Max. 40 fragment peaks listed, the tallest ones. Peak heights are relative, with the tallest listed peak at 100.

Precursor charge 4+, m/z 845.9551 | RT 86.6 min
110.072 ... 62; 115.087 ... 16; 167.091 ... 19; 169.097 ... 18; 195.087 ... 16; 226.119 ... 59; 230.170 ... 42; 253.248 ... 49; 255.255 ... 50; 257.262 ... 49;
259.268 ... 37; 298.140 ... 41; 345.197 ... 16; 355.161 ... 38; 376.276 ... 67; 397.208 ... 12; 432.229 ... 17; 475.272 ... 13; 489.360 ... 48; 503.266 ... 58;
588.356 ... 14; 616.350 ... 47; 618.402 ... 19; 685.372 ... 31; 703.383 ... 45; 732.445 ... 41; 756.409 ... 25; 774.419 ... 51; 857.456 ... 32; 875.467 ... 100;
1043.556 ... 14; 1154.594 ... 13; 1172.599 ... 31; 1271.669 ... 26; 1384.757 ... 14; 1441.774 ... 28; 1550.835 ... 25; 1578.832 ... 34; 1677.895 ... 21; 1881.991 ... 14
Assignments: 732.445 = y4, 345.197 = b1, 432.229 = b2, 503.266 = b3, 616.350 = b4, 703.383 = b5, 774.419 = b6, 875.467 = b7, 1043.556 = b9, 1172.599 = b10, 1271.669 = b11, 1384.757 = b12, 1441.774 = b13, 1578.832 = b14, 1677.895 = b15, 1881.991 = b17, 685.372 = b5-H2O, 756.409 = b6-H2O, 857.456 = b7-H2O, 1154.594 = b10-H2O, 475.272 = a3, 588.356 = a4, 1550.835 = a14, 167.091 = GH-CO internal, 169.097 = PA internal, 195.087 = GH internal, 226.119 = PQ internal, 298.140 = PAE internal, 355.161 = PQE internal, 397.208 = PAEV internal, 110.072 = Imm-H, 230.170 = whole tag
First choice: [TMT6plex]-DSAISATPAEVLGHVFGLSPQEVNELK[TMT6plex]N
Match confidence: 99%
PTMs: a TMT 6/10/11-plex tag on the N-terminus and a TMT 6/10/11-plex tag on K27
Elemental formula: C144[13C]8H244N36[15N]2O48
Intensity explained: 75%
Backbone bonds with an ion: 16 of 27
Precursor neutral mass: 3379.791 Da
Peptide ends: one end was not made by the enzyme

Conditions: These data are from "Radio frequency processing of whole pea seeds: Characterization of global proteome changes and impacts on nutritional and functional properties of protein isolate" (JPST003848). Derived from Lathyrus oleraceus subsp. oleraceus. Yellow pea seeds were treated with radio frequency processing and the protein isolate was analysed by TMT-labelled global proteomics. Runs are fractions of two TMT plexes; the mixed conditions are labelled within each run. Sample details: material: seed protein isolate. Proteolysis was carried out with trypsin. Acquisition was done on Q Exactive.